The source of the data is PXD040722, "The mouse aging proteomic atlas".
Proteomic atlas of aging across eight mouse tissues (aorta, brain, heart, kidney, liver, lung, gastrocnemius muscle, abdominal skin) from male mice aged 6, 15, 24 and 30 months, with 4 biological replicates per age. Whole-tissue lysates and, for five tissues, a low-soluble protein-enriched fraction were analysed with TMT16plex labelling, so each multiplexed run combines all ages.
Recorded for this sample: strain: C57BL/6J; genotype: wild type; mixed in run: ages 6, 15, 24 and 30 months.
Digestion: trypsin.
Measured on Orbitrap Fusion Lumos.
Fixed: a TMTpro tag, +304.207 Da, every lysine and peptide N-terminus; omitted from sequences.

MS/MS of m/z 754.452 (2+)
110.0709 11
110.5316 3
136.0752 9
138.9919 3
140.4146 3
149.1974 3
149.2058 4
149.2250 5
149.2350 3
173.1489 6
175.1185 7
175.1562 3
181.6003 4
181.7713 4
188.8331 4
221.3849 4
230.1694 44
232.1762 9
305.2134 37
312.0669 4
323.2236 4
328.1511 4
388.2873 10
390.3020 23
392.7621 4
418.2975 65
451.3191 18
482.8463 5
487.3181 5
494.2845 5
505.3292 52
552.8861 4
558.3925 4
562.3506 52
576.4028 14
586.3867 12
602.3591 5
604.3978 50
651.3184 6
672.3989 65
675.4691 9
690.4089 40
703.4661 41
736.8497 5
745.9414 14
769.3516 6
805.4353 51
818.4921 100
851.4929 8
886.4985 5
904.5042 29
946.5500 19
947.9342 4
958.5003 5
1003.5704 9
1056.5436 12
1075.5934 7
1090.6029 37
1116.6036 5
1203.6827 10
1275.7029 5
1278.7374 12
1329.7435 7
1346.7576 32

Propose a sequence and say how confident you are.
LSVVDQE(-h2o)K, probability 0.90

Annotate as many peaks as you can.
  451.3191 y1
  562.3506 y2
  690.4089 y3
  805.4353 y4
  904.5042 y5
  1003.5704 y6
  1090.6029 y7
  418.2975 b1
  505.3292 b2
  604.3978 b3
  703.4661 b4
  818.4921 b5
  946.5500 b6
  672.3989 y3-H2O
  886.4985 y5-H2O
  487.3181 b2-H2O
  586.3867 b3-H2O
  390.3020 a1
  576.4028 a3
  675.4691 a4
  745.9414 p-NH3^2
  305.2134 tag ion

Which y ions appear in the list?
y1, y2, y3, y4, y5, y6 and y7.

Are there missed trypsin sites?
No missed sites.

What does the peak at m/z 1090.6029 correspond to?
m/z 1090.6029 is assigned as y7, that is, the last 7 residues (SVVDQEK), charge 1+.

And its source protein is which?
Beta-enolase (Eno3, P21550), residues 82 to 89.